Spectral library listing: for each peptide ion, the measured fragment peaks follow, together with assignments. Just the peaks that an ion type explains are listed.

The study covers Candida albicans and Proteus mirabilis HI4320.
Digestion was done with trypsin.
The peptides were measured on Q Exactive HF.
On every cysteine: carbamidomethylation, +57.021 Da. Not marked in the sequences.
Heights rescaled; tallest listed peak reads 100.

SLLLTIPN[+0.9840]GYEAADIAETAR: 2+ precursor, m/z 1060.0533
136.076	17	imm Y
173.129	36	a2
175.119	35	y1
187.072	14	AD internal
197.129	19	LT-H2O internal
199.182	20	LL-CO internal
201.123	90	b2
215.139	19	LT internal
227.175	24	LL internal
258.108	17	AAD internal
296.197	29	b3-H2O
314.207	79	b3
347.204	17	y3
427.293	18	b4
510.329	69	b5-H2O
528.339	19	b5
660.368	62	y6
917.474	22	y9
1266.600	55	y12
1381.614	19	y13
1460.679	21	y14-H2O
1461.655	16	y14-NH3
1478.679	100	y14
Estimated confidence: very high, 99%

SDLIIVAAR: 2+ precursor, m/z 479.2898
143.118	8	VA-CO internal
158.092	23	y1-NH3
171.113	9	VA internal
175.071	12	a2
175.119	74	y1
185.165	15	IV-CO internal
199.181	35	LI-CO internal
203.066	21	b2
213.160	15	IV internal
227.175	23	LI internal
229.130	10	y2-NH3
246.156	10	y2
300.168	21	y3-NH3
316.149	36	b3
317.192	13	y3
416.263	39	y4
529.346	100	y5
642.429	36	y6
755.517	10	y7
Estimated confidence: very high, 99%

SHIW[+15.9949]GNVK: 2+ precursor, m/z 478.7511
129.102	27	y1-H2O
130.086	17	y1-NH3
147.113	22	y1
172.071	9	GN internal
197.104	17	a2
207.087	7	b2-H2O
225.098	100	b2
246.181	8	y2
260.103	9	W[+15.9949]G internal
316.164	5	IW[+15.9949] internal
320.171	4	b3-H2O
338.183	15	b3
374.145	8	W[+15.9949]GN internal
417.247	16	y4
619.315	7	y5
732.399	7	y6
Estimated confidence: high, 90%

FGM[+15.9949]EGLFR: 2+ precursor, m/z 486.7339
120.081	100	imm F
158.092	11	y1-NH3
175.119	58	y1
177.102	8	a2
205.065	2	GM[+15.9949] internal
205.097	8	b2
305.160	15	y2-NH3
322.187	6	y2
492.293	16	y4
603.325	4	y5-H2O
621.335	12	y5
704.372	7	y6-CH4SO
761.395	18	y7-CH4SO
825.388	4	y7
Estimated confidence: very high, 99%